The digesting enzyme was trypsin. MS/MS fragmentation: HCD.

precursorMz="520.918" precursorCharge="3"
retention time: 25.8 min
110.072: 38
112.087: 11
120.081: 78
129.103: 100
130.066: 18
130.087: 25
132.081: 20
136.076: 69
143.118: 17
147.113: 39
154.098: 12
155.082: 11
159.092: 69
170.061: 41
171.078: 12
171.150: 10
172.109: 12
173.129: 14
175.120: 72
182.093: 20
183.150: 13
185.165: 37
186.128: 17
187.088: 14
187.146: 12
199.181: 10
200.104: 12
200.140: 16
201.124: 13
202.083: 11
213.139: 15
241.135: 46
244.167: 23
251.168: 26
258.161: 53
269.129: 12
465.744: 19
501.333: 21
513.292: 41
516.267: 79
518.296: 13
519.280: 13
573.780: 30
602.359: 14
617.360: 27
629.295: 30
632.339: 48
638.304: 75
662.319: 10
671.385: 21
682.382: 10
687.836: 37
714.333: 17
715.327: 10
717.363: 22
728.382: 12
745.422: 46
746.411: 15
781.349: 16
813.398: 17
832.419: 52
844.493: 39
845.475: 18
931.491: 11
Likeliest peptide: WVEDTGGAEDIGRR 0.99
Molecular formula: C65H101N21O24
Intensity explained: 29%
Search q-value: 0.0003
Precursor neutral mass: 1559.732 Da
Ion assignments: y1 = 175.120, y4 = 501.333, y4^2 = 251.168, y9^2 = 465.744, y10^2 = 516.267, y11^2 = 573.780, y12^2 = 638.304, y13^2 = 687.836, y12-18^2 = 629.295, a2 = 258.161, imm. R-17 = 112.087, imm. W = 159.092